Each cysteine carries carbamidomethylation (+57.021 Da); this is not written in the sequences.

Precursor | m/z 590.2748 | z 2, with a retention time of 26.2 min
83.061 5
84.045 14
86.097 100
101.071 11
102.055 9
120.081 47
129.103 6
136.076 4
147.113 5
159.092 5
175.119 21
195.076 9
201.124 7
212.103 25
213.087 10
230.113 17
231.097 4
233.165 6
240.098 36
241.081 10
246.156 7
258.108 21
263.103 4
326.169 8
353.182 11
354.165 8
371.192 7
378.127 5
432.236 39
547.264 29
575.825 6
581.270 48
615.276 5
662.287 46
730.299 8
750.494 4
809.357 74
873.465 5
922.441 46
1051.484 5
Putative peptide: QEIFDDWAR
Probability correct: 0.99
Lower-ranked matches: -
PTMs: none; Elemental formula: C53H74N14O17; Cleavages seen: 8 of 8; Source protein: Cytoplasmic dynein 1 heavy chain 1 (DYNC1H1, Q14204); Protein positions: 696-704; Protein's organism: Homo sapiens; Observed mass: 1178.535 Da; Residues the ladder does not order: none
Peak annotations:
| m/z | ion |
|---|---|
| 86.097 | immonium L/I |
| 809.357 | y6 |
| 581.270 | parent-H2O^2 |
| 120.081 | immonium F |
| 922.441 | y7 |
| 662.287 | y5 |
| 432.236 | y3 |
| 240.098 | b2-H2O |
| 547.264 | y4 |
| 258.108 | b2 |
| 175.119 | y1 |
| 230.113 | a2 |
| 84.045 | immonium E-H2O |
| 101.071 | a1 |
| 353.182 | b3-H2O |
| 241.081 | b2-NH3 |
| 102.055 | immonium E |
| 354.165 | b3-NH3 |
| 730.299 | b6-H2O |
| 246.156 | y2 |
| 371.192 | b3 |
| 615.276 | b5-H2O |
| 159.092 | immonium W |
| 1051.484 | y8 |
| 378.127 | FDD internal |
| 263.103 | FD internal |

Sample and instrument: Sample species: Homo sapiens. Recorded for this sample: run type: fraction series; strain: Hep3B; material: cells; health: hepatocellular carcinoma; method: Q Exactive, data-dependent LC-MS/MS; fraction: fraction 23. Fragmentation was done with HCD.